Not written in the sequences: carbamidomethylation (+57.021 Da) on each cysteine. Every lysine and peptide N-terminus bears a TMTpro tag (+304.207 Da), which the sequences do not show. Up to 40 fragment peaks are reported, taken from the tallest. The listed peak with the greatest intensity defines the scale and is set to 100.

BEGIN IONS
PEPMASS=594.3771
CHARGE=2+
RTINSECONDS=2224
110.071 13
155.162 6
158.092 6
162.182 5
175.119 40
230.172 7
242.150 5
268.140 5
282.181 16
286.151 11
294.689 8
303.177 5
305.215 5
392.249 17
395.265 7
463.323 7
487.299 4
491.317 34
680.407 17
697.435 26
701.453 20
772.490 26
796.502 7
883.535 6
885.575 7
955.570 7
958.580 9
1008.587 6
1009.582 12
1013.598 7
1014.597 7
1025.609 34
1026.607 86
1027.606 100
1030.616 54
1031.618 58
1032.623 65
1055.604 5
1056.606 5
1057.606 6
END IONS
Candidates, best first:
- SVPLALQR | high, 99%
Formula: C47[13C]7H95N13[15N]2O14; Calculated monoisotopic mass: 1186.7358 Da; Explained intensity: 33%; Bond coverage: 6 of 7; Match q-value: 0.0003; Species: Homo sapiens
Ion assignments: 158.092: y1-NH3 | 175.119: y1 | 282.181: PLA internal | 286.151: y2-NH3 | 303.177: y2 | 305.215: tag ion | 392.249: b1 | 395.265: PLAL internal | 463.323: a2 | 487.299: y4 | 491.317: b2 | 680.407: y6-NH3 | 697.435: y6 | 701.453: b4 | 772.490: b5 | 796.502: y7 | 885.575: b6

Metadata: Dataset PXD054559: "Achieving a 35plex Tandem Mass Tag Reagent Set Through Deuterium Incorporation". Taxonomy: Homo sapiens. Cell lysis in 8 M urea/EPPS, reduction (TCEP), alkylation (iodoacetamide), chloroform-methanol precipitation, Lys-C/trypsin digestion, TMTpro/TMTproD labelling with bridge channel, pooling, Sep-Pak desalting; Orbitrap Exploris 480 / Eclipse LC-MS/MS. Experimental condition: material: cells. The proteins underwent trypsin digestion. Tandem mass spectra were obtained by HCD.